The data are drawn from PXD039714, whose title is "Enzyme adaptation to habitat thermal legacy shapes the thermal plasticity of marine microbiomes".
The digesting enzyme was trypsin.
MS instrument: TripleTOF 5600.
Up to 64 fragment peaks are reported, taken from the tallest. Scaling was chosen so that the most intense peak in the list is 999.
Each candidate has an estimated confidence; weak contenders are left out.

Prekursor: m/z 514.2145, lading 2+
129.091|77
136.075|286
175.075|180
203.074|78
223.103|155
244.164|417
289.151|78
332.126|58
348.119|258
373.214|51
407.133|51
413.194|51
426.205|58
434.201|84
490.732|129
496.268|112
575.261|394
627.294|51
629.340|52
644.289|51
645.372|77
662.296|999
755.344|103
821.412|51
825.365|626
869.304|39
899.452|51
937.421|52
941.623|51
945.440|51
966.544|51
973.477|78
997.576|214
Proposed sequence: DSYSSDEPK - 99%
Chemical formula: C42H62N10O20 | Calculated mass: 1026.4142 Da | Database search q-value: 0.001
Explained peaks:
129.091|77 ?
136.075|286 Y immonium
175.075|180 a2
203.074|78 ?
223.103|155 ?
244.164|417 y2
289.151|78 ?
332.126|58 ?
348.119|258 b3-H2O
373.214|51 y3
407.133|51 ?
413.194|51 ?
426.205|58 ?
434.201|84 ?
490.732|129 ?
496.268|112 ?
575.261|394 y5
627.294|51 ?
629.340|52 ?
644.289|51 y6-H2O
645.372|77 ?
662.296|999 y6
755.344|103 ?
821.412|51 ?
825.365|626 y7
869.304|39 ?
899.452|51 ?
937.421|52 ?
941.623|51 ?
945.440|51 ?
966.544|51 ?
973.477|78 ?
997.576|214 ?